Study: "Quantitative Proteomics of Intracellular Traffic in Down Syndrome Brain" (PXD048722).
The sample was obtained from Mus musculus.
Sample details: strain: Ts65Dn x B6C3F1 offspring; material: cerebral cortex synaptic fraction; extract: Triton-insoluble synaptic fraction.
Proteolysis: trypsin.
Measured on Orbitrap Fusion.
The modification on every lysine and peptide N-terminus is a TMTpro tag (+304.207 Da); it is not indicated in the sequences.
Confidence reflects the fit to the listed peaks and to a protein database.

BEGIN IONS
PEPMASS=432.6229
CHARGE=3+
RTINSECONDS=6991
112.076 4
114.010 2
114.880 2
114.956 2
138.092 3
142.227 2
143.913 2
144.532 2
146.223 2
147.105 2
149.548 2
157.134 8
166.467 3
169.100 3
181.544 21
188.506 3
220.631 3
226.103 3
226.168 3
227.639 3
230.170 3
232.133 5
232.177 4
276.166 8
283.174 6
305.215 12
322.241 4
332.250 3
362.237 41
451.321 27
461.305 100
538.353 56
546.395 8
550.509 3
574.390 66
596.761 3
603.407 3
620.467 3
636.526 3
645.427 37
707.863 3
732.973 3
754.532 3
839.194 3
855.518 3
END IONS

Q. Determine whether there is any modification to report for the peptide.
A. No.

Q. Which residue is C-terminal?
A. The residue is lysine (K).

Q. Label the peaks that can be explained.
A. 451.321 y(1), 538.353 y(2), 362.237 b(1), 461.305 b(2), 574.390 b(3), 645.427 b(4), 546.395 a(3), 305.215 cleaved tag

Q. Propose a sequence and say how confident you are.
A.
- GVIAISK - very strong

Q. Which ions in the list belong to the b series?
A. b1, b2, b3 and b4.

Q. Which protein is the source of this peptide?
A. Leucine-rich repeat-containing protein 7 (Lrrc7, Q80TE7), residues 921 to 927; number of other genes with the same peptide: 1.

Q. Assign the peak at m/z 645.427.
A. The peak at m/z 645.427 is b(4): the first 4 residues (GVIA), charge 1+.

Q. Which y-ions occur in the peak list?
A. y1 and y2.